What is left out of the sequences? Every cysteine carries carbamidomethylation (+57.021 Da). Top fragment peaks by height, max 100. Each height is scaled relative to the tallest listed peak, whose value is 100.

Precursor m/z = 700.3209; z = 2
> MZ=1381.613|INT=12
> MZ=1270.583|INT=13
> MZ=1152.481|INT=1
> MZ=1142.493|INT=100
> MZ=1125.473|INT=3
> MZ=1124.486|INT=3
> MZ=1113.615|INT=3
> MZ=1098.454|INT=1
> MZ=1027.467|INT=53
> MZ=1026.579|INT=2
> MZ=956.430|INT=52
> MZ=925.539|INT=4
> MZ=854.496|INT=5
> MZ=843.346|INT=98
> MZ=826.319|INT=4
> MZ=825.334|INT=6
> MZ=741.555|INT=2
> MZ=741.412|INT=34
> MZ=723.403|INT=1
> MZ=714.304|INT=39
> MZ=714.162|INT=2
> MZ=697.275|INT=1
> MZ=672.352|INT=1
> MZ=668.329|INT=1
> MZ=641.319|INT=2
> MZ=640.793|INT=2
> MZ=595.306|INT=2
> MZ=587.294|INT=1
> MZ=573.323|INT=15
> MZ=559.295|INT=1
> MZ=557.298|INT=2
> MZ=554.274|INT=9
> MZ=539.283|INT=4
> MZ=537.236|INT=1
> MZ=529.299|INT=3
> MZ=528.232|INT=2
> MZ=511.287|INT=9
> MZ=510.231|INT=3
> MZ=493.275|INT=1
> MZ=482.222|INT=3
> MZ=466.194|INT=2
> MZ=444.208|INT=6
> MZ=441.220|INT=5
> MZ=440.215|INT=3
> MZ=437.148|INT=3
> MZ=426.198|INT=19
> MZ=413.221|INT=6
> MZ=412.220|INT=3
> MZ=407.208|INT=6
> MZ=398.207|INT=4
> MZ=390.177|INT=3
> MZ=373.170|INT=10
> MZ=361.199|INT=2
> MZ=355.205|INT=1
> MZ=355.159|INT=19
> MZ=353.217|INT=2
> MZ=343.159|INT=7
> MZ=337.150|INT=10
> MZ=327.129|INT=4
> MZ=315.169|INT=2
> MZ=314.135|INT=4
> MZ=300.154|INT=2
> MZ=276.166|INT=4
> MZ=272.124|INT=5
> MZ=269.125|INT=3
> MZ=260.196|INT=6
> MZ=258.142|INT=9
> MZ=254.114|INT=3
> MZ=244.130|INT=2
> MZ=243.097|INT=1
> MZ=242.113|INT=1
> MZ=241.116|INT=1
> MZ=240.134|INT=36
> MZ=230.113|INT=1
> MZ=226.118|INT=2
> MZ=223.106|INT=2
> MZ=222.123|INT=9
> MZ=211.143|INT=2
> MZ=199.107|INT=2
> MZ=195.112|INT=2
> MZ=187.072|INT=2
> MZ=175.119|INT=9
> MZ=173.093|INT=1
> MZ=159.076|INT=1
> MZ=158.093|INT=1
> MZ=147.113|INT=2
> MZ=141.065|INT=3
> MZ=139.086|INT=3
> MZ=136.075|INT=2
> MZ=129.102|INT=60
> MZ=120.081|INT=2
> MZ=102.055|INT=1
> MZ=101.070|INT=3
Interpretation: EKDAIECFMTR [0.99]
Modifications: only the fixed ones
Formula: C58H94N16O20S2
Mass error: +0.1 ppm
Backbone bonds with an ion: 10 of 10
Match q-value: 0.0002
Order taken from the database: none
Assigned peaks: [(1142.493, "y9"), (843.346, "y6"), (1027.467, "y8"), (956.430, "y7"), (714.304, "y5"), (240.134, "b2-H2O"), (426.198, "b4-H2O"), (355.159, "b3-H2O"), (1270.583, "y10"), (373.170, "b3"), (175.119, "y1"), (554.274, "y4"), (258.142, "b2"), (825.334, "y6-H2O"), (407.208, "y3"), (444.208, "b4"), (276.166, "y2"), (539.283, "b5-H2O"), (826.319, "y6-NH3"), (1125.473, "y9-NH3"), (529.299, "a5"), (437.148, "internal ECF"), (390.177, "y3-NH3"), (557.298, "b5"), (300.154, "internal DAI"), (120.081, "immonium F"), (244.130, "internal KD"), (187.072, "internal DA"), (241.116, "b2-NH3"), (102.055, "a1"), (697.275, "y5-NH3"), (159.076, "internal DA-CO"), (668.329, "b6-H2O"), (158.093, "y1-NH3")]

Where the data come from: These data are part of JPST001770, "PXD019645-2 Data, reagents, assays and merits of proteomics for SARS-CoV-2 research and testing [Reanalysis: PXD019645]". Peptides were generated by digestion with trypsin. Mass spectrometer used: Orbitrap Fusion Lumos.